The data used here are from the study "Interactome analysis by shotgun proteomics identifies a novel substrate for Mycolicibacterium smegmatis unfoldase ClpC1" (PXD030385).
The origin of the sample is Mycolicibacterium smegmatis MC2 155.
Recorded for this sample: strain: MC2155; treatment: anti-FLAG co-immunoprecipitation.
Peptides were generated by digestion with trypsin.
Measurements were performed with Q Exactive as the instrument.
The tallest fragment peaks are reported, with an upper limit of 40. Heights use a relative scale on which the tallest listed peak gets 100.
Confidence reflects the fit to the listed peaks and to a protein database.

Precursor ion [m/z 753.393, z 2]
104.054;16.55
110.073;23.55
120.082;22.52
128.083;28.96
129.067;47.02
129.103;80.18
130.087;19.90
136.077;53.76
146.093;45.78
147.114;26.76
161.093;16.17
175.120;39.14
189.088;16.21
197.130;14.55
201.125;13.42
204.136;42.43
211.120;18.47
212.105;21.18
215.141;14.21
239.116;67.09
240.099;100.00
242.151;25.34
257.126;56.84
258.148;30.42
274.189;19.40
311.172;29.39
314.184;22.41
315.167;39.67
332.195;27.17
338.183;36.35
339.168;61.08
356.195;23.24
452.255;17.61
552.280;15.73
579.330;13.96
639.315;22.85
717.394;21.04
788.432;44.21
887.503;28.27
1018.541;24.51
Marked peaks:
788.432,y8
175.120,y1
887.503,y9
1018.541,y10
717.394,y7
104.054,imm. M
197.130,b2-H2O
215.141,b2
Ranking:
1. ITDSAMVAAATLADR: good, 90%
Modifications: none | Chemical formula: C62H108N18O23S | Calculated mass: 1504.7555 Da | Share of listed intensity explained: 16% | Bonds covered: 6 of 14 | From protein: ATP-dependent Clp protease ATP-binding subunit ClpC1 (clpC1, A0R574) | Species: Mycolicibacterium smegmatis | Measured neutral mass: 1504.771 Da | Peptide ends: one end was not made by the enzyme | Order not fixed by the main ion series: I1-T2, D3-A5, A9-D14